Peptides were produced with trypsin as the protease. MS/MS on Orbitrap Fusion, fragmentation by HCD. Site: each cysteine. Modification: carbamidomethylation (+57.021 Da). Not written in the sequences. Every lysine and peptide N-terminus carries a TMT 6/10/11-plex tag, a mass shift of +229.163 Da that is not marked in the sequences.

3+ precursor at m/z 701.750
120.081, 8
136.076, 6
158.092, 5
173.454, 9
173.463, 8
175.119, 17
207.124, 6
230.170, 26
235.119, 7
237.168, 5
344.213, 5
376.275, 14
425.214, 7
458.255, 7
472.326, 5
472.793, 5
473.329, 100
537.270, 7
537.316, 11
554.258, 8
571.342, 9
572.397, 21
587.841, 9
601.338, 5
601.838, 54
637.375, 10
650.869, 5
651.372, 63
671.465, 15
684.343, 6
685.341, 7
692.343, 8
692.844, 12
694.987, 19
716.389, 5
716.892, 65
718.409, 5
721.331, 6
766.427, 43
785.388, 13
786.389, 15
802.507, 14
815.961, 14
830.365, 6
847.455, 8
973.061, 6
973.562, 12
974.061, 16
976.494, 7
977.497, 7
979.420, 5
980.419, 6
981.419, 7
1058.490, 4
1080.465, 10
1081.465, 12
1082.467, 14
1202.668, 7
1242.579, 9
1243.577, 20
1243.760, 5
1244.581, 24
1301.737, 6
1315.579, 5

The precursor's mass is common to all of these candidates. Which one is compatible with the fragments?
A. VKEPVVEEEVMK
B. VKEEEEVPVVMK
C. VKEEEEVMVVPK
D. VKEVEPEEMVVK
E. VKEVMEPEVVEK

VKEEEEVMVVPK, labeled C.

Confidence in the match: 99%
Ion assignments: 230.170 whole tag; 237.168 y2++; 376.275 y1+; 472.793 b4++; 473.329 y2+; 537.316 b5++; 572.397 y3+; 601.838 b6++; 651.372 b7++; 671.465 y4+; 716.892 b8++; 766.427 b9++; 802.507 y5+; 815.961 b10++; 1202.668 b6+; 1301.737 b7+
Apparently also in the isolation window: FCFTPHTEEGCLSER, 3+, precursor 700.32. Ions: 175.119 y1+; 537.270 b2+; 721.331 y6+; 785.388 b4+; 979.420 y8+; 1080.465 y9+